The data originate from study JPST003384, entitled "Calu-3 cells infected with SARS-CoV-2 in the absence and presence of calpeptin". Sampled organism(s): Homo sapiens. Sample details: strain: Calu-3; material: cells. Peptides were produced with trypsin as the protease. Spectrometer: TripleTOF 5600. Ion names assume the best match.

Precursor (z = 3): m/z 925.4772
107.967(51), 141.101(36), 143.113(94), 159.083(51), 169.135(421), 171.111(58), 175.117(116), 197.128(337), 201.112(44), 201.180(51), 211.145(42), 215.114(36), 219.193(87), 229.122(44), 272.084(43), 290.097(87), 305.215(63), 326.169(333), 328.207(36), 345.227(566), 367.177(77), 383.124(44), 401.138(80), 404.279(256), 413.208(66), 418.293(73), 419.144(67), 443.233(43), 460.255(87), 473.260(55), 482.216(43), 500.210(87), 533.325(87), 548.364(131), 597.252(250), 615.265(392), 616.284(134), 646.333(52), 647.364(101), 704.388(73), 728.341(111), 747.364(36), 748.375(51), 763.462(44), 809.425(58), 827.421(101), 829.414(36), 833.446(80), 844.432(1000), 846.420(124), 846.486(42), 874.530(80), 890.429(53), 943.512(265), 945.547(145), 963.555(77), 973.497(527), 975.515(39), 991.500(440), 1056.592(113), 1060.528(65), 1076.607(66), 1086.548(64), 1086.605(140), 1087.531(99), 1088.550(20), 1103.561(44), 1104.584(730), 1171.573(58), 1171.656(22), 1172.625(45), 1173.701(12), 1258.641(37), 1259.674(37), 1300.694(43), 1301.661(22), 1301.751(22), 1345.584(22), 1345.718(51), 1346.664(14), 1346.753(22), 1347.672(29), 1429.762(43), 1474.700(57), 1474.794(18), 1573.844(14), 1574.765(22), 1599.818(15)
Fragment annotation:
| m/z | ion |
|---|---|
| 175.117 | y1 |
| 345.227 | y3 |
| 460.255 | y4 |
| 646.333 | y5 |
| 747.364 | y6 |
| 844.432 | y7 |
| 943.512 | y8 |
| 1056.592 | y9 |
| 1258.641 | y11 |
| 1474.700 | y13 |
| 404.279 | b1 |
| 533.325 | b2 |
| 647.364 | b3 |
| 704.388 | b4 |
| 833.446 | b5 |
| 991.500 | b7 |
| 1104.584 | b8 |
| 1300.694 | b10 |
| 1429.762 | b11 |
| 443.233 | y4-NH3 |
| 827.421 | y7-NH3 |
| 973.497 | b7-H2O |
| 169.135 | internal PV-CO |
| 171.111 | internal GI |
| 197.128 | internal PV |
| 211.145 | internal IP |
| 290.097 | internal SSD |
| 326.169 | internal PVE |
| 419.144 | internal ESSD |
| 615.265 | internal PVESSD |
| 305.215 | cleaved tag |
Peptide call: (+304.21)-VENGEGTIPVESSDIVPTWDGIR
Posterior probability: 99%
Not ruled out: none close
Formula: C114[13C]7H192N31[15N]O42 | Calculated monoisotopic mass: 2773.4077 Da | Matched intensity: 66% | Cleavages seen: 18 of 22 | Organism: Homo sapiens | Stretches of unproven order: G6-T7, P9-V10, S13-D14, G21-I22